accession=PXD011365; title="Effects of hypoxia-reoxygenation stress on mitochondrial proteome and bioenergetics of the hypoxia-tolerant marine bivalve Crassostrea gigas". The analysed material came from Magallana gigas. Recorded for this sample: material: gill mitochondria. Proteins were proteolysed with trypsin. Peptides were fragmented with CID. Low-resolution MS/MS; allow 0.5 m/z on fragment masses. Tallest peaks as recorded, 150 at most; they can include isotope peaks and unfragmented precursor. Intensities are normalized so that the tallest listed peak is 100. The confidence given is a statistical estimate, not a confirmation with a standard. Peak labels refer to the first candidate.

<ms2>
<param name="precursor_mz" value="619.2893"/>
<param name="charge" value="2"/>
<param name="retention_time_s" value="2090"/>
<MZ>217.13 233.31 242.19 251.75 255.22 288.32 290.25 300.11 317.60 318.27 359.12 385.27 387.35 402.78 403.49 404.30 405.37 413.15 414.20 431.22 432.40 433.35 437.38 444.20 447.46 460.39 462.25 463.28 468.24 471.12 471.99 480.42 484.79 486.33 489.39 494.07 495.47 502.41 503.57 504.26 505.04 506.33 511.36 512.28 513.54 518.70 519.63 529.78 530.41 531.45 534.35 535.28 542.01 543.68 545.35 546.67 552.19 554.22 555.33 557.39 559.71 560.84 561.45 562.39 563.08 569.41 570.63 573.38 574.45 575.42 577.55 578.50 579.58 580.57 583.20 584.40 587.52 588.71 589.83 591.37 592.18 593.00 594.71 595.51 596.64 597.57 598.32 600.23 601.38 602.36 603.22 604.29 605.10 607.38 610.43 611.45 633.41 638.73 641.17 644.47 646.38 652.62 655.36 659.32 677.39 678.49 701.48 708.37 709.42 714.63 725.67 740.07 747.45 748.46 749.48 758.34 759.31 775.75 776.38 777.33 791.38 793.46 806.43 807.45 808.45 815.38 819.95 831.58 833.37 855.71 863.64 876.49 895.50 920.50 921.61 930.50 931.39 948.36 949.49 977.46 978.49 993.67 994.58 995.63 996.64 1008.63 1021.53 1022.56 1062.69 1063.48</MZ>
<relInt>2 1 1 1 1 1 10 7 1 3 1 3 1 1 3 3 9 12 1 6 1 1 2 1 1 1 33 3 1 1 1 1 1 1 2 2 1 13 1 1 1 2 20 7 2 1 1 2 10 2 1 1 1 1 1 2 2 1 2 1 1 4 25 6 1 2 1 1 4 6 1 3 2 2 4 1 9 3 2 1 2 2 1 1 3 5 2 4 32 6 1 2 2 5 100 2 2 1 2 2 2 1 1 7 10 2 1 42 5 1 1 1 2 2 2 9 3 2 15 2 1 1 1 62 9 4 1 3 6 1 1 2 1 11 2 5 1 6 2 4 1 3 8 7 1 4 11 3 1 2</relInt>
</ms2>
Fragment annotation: 290.25 -> y2, 405.37 -> y3, 462.25 -> y4, 561.45 -> y5, 708.37 -> y6, 807.45 -> y7, 404.30 -> y7 2+, 920.50 -> y8, 1021.53 -> y9, 511.36 -> y9 2+, 217.13 -> b2, 318.27 -> b3, 431.22 -> b4, 530.41 -> b5, 677.39 -> b6, 776.38 -> b7, 833.37 -> b8, 948.36 -> b9, 300.11 -> b3-H2O, 413.15 -> b4-H2O, 659.32 -> b6-H2O, 758.34 -> b7-H2O, 815.38 -> b8-H2O, 930.50 -> b9-H2O, 502.41 -> y9-H2O 2+ or a5, 610.43 -> p-H2O 2+, 414.20 -> b4-H2O 13C, 432.40 -> b4 13C, 463.28 -> y4 13C, 531.45 -> b5 13C, 562.39 -> y5 13C, 678.49 -> b6 13C, 709.42 -> y6 13C, 759.31 -> b7-H2O 13C, 777.33 -> b7 13C, 808.45 -> y7 13C, 921.61 -> y8 13C, 931.39 -> b9-H2O 13C, 949.49 -> b9 13C, 1022.56 -> y9 13C
Peptide: TDTIVM[Oxidation]VGDDR
Confidence: 99%
Modified residues: oxidation on M6 | Calculated monoisotopic mass: 1236.5656 Da | Explained intensity: 66% | Bonds covered: 8 of 10 | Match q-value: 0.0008 | Stretches of unproven order: T1-D2, D10-R11